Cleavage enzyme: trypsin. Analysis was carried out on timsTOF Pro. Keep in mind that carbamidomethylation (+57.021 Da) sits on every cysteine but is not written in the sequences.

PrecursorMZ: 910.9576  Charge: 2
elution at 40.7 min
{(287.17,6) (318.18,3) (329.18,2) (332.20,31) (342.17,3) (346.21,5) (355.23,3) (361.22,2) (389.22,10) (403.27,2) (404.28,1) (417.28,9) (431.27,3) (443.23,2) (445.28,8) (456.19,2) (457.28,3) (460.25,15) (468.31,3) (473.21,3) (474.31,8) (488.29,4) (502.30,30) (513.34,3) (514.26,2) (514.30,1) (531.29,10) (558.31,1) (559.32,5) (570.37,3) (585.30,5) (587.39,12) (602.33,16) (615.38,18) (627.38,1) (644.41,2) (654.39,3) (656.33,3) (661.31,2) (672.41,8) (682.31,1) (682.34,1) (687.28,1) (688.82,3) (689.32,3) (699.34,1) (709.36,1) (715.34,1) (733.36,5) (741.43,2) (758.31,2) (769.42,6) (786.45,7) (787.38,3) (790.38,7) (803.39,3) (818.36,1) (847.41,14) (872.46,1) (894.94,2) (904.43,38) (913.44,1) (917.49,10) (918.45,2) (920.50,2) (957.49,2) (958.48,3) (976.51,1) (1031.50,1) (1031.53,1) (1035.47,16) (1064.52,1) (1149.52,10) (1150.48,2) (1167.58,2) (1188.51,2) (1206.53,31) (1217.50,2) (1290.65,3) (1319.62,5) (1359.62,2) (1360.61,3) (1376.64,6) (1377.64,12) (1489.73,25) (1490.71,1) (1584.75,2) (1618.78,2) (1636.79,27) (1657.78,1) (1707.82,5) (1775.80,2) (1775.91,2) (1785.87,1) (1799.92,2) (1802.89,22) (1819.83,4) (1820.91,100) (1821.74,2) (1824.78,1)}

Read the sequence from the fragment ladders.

The precursor is at m/z 910.9576, its charge is 2+, and its neutral mass is 1819.901 Da.

y-ion ladder, read starting at the C-terminus, from H2O plus a proton (19.018):
y 346.21: +327.19 = a gap that this step does not resolve
y 460.25: +114.04 = N
y 531.29: +71.04 = A
y 602.33: +71.04 = A
y 733.36: +131.03 = M
y 790.38: +57.02 = G
y 847.41: +57.03 = G
y 904.43: +57.02 = G
y 1035.47: +131.04 = M
y 1149.52: +114.05 = N
y 1206.53: +57.01 = G
y 1319.62: +113.09 = L/I
y 1376.64: +57.02 = G
y 1489.73: +113.09 = L/I
y 1636.79: +147.06 = F
y 1707.82: +71.03 = A
From the last y ion to the whole peptide (MH+): 113.09 = L/I

b series from the N-terminal end, starting value H+ (1.007):
b 332.20: +331.19 = a gap that this step does not resolve
b 445.28: +113.08 = L/I
b 502.30: +57.02 = G
b 615.38: +113.08 = L/I
b 672.41: +57.03 = G
b 786.45: +114.04 = N
b 917.49: +131.04 = M
b 1031.53: +114.04 = a mass that would fit N, or G + G
b 1290.65: +259.12 = a gap consistent with K + M

Reading, N- to C-terminus: LAFLGLGNMGGGMAAN{327.19} (unresolved stretches are given as masses). Any L could be I.

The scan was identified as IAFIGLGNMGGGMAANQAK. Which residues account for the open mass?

327.19 = QAK (calculated 327.191)
The peptide's calculated mass is 1819.907 Da.

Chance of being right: 0.99
Annotation: internal FIG (318.18) | y_3-NH3 (329.18) | b_3 (332.20) | internal GLGN (342.17) | y_3 (346.21) | internal AFIG (389.22) | a_4 (417.28) | internal FIGL (431.27) | y_4-NH3 (443.23) | b_4 (445.28) | y_4 (460.25) | a_5 (474.31) | b_5 (502.30) | y_5-NH3 (514.26) | y_5 (531.29) | y_6-NH3 (585.30) | a_6 (587.39) | y_6 (602.33) | b_6 (615.38) | a_7 (644.41) | b_7-H2O (654.39) | b_7 (672.41) | y_15++ (688.82) | y_15++ isotope (689.32) | y_7 (733.36) | b_8-NH3 (769.42) | b_8 (786.45) | y_8 (790.38) | y_9 (847.41) | y_10 (904.43) | b_9 (917.49) | b_10-NH3 (957.49) | b_11 (1031.53) | y_11 (1035.47) | y_12 (1149.52) | y_13 (1206.53) | b_14 (1290.65) | y_14 (1319.62) | y_15-NH3 (1359.62) | y_15 (1376.64) | y_16 (1489.73) | y_17 (1636.79) | b_18-NH3 (1657.78) | y_18 (1707.82) | precursor (1820.91)